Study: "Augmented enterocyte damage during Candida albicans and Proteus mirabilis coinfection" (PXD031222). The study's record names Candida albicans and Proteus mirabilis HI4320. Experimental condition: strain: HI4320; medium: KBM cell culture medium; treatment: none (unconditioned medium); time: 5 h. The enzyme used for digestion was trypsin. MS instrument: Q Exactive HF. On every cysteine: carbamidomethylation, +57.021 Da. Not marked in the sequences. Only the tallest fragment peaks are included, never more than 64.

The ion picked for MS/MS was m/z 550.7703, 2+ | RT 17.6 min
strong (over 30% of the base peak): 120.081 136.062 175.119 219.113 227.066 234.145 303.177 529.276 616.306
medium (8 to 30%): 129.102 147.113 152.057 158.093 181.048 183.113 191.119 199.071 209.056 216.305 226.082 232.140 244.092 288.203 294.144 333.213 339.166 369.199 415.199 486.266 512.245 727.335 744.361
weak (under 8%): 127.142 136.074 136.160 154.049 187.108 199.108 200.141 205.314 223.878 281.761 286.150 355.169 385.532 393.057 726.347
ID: ENLQSPEQR (0.99)
Modifications: none
Chemical formula: C44H73N15O18
Precursor mass error: +0.2 ppm
Intensity explained: 46%
Cleavages seen: 6 of 8
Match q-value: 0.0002
Fragment assignments: 158.093 is y(1)-NH3; 175.119 is y(1); 226.082 is b(2)-H2O; 227.066 is b(2)-NH3; 244.092 is b(2); 286.150 is y(2)-NH3; 303.177 is y(2); 339.166 is b(3)-H2O; 512.245 is y(4)-NH3; 529.276 is y(4); 616.306 is y(5); 726.347 is y(6)-H2O; 727.335 is y(6)-NH3; 744.361 is y(6)